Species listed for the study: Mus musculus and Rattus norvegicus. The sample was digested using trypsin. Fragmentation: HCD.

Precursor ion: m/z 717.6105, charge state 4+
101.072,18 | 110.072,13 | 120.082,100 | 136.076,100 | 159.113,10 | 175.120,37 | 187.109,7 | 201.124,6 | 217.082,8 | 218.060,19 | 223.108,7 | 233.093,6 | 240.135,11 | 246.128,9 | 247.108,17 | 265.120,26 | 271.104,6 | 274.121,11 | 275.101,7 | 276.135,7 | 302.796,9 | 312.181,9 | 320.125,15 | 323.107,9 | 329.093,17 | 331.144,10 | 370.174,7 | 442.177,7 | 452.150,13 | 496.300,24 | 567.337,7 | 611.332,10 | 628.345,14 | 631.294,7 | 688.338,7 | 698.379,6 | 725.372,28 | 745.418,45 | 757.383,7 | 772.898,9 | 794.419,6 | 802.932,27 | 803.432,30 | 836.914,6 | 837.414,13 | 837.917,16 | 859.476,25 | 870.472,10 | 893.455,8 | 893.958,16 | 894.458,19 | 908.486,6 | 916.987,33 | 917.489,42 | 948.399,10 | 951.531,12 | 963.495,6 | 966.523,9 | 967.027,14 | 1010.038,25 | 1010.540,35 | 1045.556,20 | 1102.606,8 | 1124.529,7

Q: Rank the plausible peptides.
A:
- DGFQGC(+57.02)LASVDLN(+0.98)GRLPDLINDALHR | 0.99

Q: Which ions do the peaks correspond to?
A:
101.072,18 [Imm-Q] | 110.072,13 [Imm-H] | 120.082,100 [Imm-F] | 136.076,100 [unknown] | 159.113,10 [internal SV-CO] | 175.120,37 [y1+] | 187.109,7 [internal SV] | 201.124,6 [unknown] | 217.082,8 [unknown] | 218.060,19 [internal GC(+57.02)] | 223.108,7 [unknown] | 233.093,6 [unknown] | 240.135,11 [unknown] | 246.128,9 [internal C(+57.02)L-CO] | 247.108,17 [unknown] | 265.120,26 [unknown] | 271.104,6 [unknown] | 274.121,11 [internal C(+57.02)L] | 275.101,7 [unknown] | 276.135,7 [internal FQ] | 302.796,9 [unknown] | 312.181,9 [y2+] | 320.125,15 [b3+] | 323.107,9 [unknown] | 329.093,17 [unknown] | 331.144,10 [internal GC(+57.02)L] | 370.174,7 [unknown] | 442.177,7 [unknown] | 452.150,13 [unknown] | 496.300,24 [y4+] | 567.337,7 [unknown] | 611.332,10 [y5+] | 628.345,14 [unknown] | 631.294,7 [unknown] | 688.338,7 [unknown] | 698.379,6 [unknown] | 725.372,28 [y6+] | 745.418,45 [y13++] | 757.383,7 [unknown] | 772.898,9 [unknown] | 794.419,6 [y14-NH3++] | 802.932,27 [y14++] | 803.432,30 [y14++ iso1] | 836.914,6 [unknown] | 837.414,13 [unknown] | 837.917,16 [unknown] | 859.476,25 [y15++] | 870.472,10 [unknown] | 893.455,8 [unknown] | 893.958,16 [unknown] | 894.458,19 [unknown] | 908.486,6 [unknown] | 916.987,33 [y16++] | 917.489,42 [y16++ iso1] | 948.399,10 [unknown] | 951.531,12 [unknown] | 963.495,6 [unknown] | 966.523,9 [y17++] | 967.027,14 [y17++ iso1] | 1010.038,25 [y18++] | 1010.540,35 [y18++ iso1] | 1045.556,20 [y19++] | 1102.606,8 [unknown] | 1124.529,7 [unknown]

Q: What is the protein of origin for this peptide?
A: Neurexin-3 (Nrxn3, Q6P9K9, Mus musculus), residues 1013 to 1038; the same sequence is also encoded elsewhere (other genes: 3).

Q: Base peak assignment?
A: At m/z 120.082 the ion is Imm-F, which denotes the immonium ion of phenylalanine.

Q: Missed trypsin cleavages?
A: 1 missed: after R15.

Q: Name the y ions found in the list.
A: y1, y2, y4, y5, y6, y13, y14, y15, y16, y17, y18 and y19.